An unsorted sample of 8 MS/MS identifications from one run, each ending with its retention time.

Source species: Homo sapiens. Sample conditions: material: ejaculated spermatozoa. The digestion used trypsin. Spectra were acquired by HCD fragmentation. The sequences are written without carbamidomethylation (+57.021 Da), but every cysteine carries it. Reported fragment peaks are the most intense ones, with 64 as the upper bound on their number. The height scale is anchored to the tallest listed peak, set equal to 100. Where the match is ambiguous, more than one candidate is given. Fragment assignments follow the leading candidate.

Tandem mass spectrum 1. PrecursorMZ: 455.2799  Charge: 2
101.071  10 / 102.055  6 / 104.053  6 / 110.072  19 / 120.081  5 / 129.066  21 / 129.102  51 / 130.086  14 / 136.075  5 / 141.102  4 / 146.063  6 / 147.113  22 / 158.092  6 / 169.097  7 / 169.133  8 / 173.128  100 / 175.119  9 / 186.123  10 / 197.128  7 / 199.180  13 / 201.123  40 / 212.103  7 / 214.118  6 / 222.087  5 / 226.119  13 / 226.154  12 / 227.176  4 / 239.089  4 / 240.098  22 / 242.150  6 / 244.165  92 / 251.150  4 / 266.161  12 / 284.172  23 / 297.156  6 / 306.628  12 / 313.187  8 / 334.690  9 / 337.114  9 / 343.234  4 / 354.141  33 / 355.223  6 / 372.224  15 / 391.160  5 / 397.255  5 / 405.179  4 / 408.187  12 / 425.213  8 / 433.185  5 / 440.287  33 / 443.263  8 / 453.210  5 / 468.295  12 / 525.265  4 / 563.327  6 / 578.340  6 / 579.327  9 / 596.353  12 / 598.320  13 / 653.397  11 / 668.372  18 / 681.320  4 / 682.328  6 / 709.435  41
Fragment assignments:
m/z 101.07: immonium Q
m/z 110.07: immonium H
m/z 129.10: y1-H2O
m/z 130.09: y1-NH3
m/z 147.11: y1
m/z 173.13: a2
m/z 201.12: b2
m/z 266.16: y2-H2O
m/z 284.17: y2
m/z 313.19: internal IQA
m/z 355.22: y6++
m/z 397.26: y3
m/z 468.30: y4
m/z 579.33: y5-NH3
m/z 596.35: y5
m/z 709.44: y6
First choice: TVIQAIHK
Estimated confidence: high, 99%
Other possibilities: none found
Recorded at 90.5 min

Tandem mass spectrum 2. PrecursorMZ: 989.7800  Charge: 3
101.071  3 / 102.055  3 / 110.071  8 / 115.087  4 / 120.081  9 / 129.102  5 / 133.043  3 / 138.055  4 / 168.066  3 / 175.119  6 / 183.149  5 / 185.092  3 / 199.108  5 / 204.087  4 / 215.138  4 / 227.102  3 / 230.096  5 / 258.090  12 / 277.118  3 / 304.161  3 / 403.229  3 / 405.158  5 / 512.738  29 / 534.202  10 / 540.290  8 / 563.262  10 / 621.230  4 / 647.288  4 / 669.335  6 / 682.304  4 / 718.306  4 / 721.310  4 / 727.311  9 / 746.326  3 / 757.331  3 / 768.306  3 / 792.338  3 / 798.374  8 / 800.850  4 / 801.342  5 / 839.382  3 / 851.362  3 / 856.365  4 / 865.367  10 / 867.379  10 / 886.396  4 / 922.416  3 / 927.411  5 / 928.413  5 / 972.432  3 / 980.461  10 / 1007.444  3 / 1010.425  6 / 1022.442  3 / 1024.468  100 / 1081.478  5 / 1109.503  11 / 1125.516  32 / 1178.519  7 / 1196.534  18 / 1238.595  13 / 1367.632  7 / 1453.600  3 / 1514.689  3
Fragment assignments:
m/z 101.07: a2
m/z 102.06: immonium E
m/z 110.07: immonium H
m/z 120.08: immonium F
m/z 133.04: immonium C(cam)
m/z 175.12: y1
m/z 185.09: internal SP
m/z 199.11: internal PT
m/z 215.14: internal LT
m/z 227.10: internal PE
m/z 230.10: internal PC-CO
m/z 258.09: internal PC
m/z 277.12: internal FE
m/z 304.16: y2
m/z 403.23: y3
m/z 405.16: internal PCF
m/z 512.74: y8++
m/z 534.20: internal PCFE
m/z 540.29: y4
m/z 563.26: y9++
m/z 647.29: b13++
m/z 669.34: y5
m/z 718.31: b14-H2O++
m/z 721.31: internal PEEEHV
m/z 727.31: b14++
m/z 768.31: b8
m/z 798.37: y6
m/z 800.85: b15++
m/z 839.38: a9
m/z 856.37: b16-H2O++
m/z 865.37: b16++
m/z 867.38: b9
m/z 886.40: y14++
m/z 927.41: y7
m/z 928.41: y7 M+1
m/z 972.43: b18++
m/z 980.46: b10
m/z 1007.44: y8-NH3
m/z 1024.47: y8
m/z 1109.50: b11
m/z 1125.52: y9
m/z 1178.52: b12-H2O
m/z 1196.53: b12
m/z 1238.60: y10
m/z 1367.63: y11
m/z 1453.60: b14
First choice: GAGPTCSHVIESPCFELTPEEEHVER
Estimated confidence: high, 99%
Other possibilities: none found
Recorded at 260.1 min

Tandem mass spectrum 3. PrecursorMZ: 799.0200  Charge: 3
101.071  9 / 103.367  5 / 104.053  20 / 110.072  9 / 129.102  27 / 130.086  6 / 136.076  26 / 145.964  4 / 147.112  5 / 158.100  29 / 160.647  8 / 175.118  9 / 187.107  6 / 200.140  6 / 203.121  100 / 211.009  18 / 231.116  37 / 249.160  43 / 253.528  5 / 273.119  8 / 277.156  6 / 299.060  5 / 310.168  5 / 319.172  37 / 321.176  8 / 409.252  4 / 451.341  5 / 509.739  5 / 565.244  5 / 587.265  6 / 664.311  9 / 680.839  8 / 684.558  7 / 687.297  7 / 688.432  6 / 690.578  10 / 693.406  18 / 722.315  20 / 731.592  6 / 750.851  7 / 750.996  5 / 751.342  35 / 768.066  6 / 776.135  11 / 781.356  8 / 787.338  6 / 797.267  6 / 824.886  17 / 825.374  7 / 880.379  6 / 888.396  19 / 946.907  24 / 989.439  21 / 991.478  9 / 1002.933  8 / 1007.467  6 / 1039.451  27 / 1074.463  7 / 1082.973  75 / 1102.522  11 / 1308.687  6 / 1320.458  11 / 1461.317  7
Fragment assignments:
m/z 101.07: immonium Q
m/z 104.05: immonium M
m/z 110.07: immonium H
m/z 175.12: y1
m/z 187.11: internal VS
m/z 203.12: a2
m/z 231.12: b2
m/z 273.12: internal SGQ
m/z 319.17: y3
m/z 565.24: y5
m/z 664.31: y6
m/z 722.32: y20+++
m/z 751.34: y7
m/z 781.36: y14++
m/z 824.89: y15++
m/z 888.40: y8
m/z 946.91: y17++
m/z 989.44: y9
m/z 1039.45: y19++
m/z 1074.46: y20-NH3++
m/z 1082.97: y20++
m/z 1102.52: y10
First choice: MVSGQDESSDKEITHSVMDSGR
Estimated confidence: high, 99%
Other possibilities: none found
Recorded at 154.1 min

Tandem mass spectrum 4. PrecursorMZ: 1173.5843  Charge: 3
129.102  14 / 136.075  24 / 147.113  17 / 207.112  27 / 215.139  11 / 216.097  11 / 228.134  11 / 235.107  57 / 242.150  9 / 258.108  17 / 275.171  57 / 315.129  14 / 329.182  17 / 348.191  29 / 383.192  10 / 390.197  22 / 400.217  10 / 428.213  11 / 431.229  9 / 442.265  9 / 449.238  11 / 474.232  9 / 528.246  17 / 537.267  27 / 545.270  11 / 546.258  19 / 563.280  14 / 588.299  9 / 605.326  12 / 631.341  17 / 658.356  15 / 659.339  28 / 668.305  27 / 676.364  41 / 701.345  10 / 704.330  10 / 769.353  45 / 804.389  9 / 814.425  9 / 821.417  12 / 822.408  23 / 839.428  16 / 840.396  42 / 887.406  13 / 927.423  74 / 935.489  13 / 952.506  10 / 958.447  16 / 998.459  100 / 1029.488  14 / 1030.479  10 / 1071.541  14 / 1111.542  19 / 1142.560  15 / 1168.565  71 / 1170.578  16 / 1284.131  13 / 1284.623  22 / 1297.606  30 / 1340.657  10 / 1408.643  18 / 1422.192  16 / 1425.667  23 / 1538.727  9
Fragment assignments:
m/z 129.10: y1-H2O
m/z 136.08: immonium Y
m/z 147.11: y1
m/z 207.11: a2
m/z 215.14: internal LT
m/z 216.10: internal TN
m/z 228.13: internal NL
m/z 235.11: b2
m/z 242.15: internal IQ
m/z 258.11: internal QE
m/z 275.17: y3
m/z 315.13: internal QEG
m/z 329.18: internal LTN
m/z 348.19: b3
m/z 390.20: y4
m/z 428.21: internal VQEA
m/z 431.23: b4-H2O
m/z 442.27: internal LTNL
m/z 449.24: b4
m/z 537.27: y5
m/z 545.27: b5-H2O
m/z 546.26: b5-NH3
m/z 563.28: b5
m/z 658.36: b6-H2O
m/z 659.34: b6-NH3
m/z 668.31: y6
m/z 676.36: b6
m/z 704.33: y14-H2O++
m/z 769.35: y7
m/z 821.42: b7-H2O
m/z 822.41: b7-NH3
m/z 839.43: b7
m/z 840.40: y8
m/z 927.42: y9
m/z 935.49: b8-NH3
m/z 952.51: b8
m/z 998.46: y10
m/z 1111.54: y11
m/z 1168.57: y12
m/z 1297.61: y13
m/z 1340.66: y26++
m/z 1422.19: y27++
First choice: AYLTNLYIAADSEKVQEAIQEGIASATMFDGAK
Estimated confidence: high, 99%
Other possibilities: none found
Recorded at 444.6 min

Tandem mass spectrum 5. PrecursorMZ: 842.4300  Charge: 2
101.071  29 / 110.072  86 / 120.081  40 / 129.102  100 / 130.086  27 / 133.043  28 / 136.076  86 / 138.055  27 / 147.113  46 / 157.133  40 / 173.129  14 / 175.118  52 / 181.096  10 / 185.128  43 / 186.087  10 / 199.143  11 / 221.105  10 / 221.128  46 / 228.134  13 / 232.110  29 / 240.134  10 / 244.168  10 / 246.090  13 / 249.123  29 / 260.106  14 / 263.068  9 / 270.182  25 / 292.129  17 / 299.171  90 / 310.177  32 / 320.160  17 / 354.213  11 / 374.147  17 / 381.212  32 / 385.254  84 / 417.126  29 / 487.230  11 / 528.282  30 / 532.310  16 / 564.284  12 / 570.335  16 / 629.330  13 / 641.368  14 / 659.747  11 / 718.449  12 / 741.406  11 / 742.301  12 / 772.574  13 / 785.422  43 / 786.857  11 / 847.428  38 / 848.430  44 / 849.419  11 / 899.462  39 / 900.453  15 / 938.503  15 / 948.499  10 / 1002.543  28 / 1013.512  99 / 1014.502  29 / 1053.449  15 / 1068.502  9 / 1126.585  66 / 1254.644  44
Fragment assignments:
m/z 101.07: immonium Q
m/z 157.13: a2
m/z 175.12: y1
m/z 185.13: b2
m/z 299.17: b3
m/z 374.15: internal NMQ
m/z 385.25: y3
m/z 487.23: internal INMQ
m/z 570.34: y5
m/z 641.37: y6
m/z 785.42: y8
m/z 899.46: y9
m/z 1013.51: y10
m/z 1126.59: y11
m/z 1254.64: y12
First choice: AINMQLNNGSAGQPIR
Estimated confidence: high, 99%
Other possibilities: none found
Recorded at 205.5 min

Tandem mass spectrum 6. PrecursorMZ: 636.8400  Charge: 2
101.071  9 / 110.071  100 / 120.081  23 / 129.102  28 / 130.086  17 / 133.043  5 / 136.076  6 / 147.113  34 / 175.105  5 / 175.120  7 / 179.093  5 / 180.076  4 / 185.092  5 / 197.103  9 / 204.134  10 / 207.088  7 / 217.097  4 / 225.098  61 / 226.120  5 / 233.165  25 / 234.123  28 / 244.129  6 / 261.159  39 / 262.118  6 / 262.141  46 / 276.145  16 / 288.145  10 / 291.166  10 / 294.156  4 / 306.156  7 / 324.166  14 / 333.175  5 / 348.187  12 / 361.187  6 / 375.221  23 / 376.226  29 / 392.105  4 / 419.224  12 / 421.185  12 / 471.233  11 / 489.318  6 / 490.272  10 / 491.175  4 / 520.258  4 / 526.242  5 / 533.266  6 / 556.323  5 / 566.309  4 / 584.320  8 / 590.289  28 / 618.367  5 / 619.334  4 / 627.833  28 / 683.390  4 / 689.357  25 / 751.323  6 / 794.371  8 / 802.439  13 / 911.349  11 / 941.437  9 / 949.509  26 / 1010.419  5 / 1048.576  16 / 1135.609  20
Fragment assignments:
m/z 110.07: immonium H
m/z 120.08: immonium F
m/z 129.10: y1-H2O
m/z 130.09: y1-NH3
m/z 147.11: y1
m/z 197.10: a2
m/z 204.13: y2
m/z 207.09: b2-H2O
m/z 225.10: b2
m/z 233.17: internal FI-CO
m/z 261.16: internal FI
m/z 291.17: y3
m/z 306.16: b3-H2O
m/z 324.17: b3
m/z 348.19: y4
m/z 419.22: y5
m/z 471.23: b4
m/z 533.27: y6
m/z 556.32: a5
m/z 566.31: b5-H2O
m/z 584.32: b5
m/z 590.29: y7
m/z 627.83: p-H2O++
m/z 683.39: b6
m/z 689.36: y8
m/z 802.44: y9
m/z 949.51: y10
m/z 1048.58: y11
m/z 1135.61: y12
First choice: HSVFIVGNAGSGK
Estimated confidence: high, 99%
Other possibilities: none found
Recorded at 144.9 min

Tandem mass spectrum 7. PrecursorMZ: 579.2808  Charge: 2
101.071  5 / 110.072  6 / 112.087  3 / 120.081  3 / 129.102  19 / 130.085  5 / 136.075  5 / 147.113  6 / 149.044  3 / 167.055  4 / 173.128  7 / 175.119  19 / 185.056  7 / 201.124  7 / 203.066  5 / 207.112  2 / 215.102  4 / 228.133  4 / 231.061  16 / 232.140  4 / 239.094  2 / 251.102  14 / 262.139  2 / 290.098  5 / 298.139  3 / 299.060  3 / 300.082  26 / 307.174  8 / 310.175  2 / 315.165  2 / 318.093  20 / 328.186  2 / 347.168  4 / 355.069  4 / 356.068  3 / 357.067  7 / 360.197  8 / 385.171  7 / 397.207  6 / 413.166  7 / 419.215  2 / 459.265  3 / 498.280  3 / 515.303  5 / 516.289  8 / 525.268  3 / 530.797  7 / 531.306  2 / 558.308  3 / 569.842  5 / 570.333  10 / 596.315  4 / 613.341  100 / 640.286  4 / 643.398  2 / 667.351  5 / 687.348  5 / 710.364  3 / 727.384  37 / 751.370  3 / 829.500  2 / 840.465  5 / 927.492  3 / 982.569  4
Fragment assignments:
m/z 101.07: immonium Q
m/z 112.09: immonium R-NH3
m/z 173.13: internal SL-CO
m/z 175.12: y1
m/z 201.12: internal SL
m/z 203.07: a2
m/z 228.13: internal LN
m/z 231.06: b2
m/z 232.14: y2
m/z 290.10: a3
m/z 300.08: b3-H2O
m/z 307.17: y6++
m/z 315.17: internal SLN
m/z 318.09: b3
m/z 360.20: y3
m/z 413.17: b4-H2O
m/z 459.27: y4
m/z 516.29: y5
m/z 596.32: y6-NH3
m/z 613.34: y6
m/z 710.36: y7-NH3
m/z 727.38: y7
m/z 840.47: y8
m/z 927.49: y9
First choice: DDSLNPGVQGR
Estimated confidence: high, 99%
Other possibilities: none found
Recorded at 96.0 min

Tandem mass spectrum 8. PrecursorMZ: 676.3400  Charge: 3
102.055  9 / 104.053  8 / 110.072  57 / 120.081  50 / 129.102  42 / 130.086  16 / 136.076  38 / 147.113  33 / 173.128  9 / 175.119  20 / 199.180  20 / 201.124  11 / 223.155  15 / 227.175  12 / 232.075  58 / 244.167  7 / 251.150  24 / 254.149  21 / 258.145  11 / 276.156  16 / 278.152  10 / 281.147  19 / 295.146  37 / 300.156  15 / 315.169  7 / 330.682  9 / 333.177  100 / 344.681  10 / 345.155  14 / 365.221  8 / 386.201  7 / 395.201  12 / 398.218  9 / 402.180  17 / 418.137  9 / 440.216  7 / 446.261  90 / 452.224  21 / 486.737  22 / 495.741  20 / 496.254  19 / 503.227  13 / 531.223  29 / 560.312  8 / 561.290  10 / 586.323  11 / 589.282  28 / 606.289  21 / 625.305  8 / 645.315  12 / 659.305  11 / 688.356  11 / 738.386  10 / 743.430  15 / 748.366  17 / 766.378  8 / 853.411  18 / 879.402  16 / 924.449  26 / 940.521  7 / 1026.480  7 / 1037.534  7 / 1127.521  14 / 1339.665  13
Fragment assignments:
m/z 102.06: immonium E
m/z 104.05: immonium M
m/z 110.07: immonium H
m/z 120.08: immonium F
m/z 129.10: y1-H2O
m/z 130.09: y1-NH3
m/z 147.11: y1
m/z 223.16: a2
m/z 251.15: b2
m/z 278.15: y2
m/z 295.15: b5++
m/z 300.16: internal LAD
m/z 315.17: internal LSN
m/z 344.68: b6++
m/z 386.20: b7-H2O++
m/z 395.20: b7++
m/z 452.22: b4
m/z 486.74: b9-H2O++
m/z 495.74: b9++
m/z 496.25: y4
m/z 561.29: a5
m/z 589.28: b5
m/z 625.31: y5
m/z 645.32: b12++
m/z 688.36: b6
m/z 738.39: y6
m/z 766.38: b14++
m/z 853.41: y7
m/z 924.45: y8
m/z 1037.53: y9
m/z 1339.67: y12
First choice: HLSNHVTNSLADLEAFMK
Estimated confidence: high, 99%
Other possibilities: none found
Recorded at 330.1 min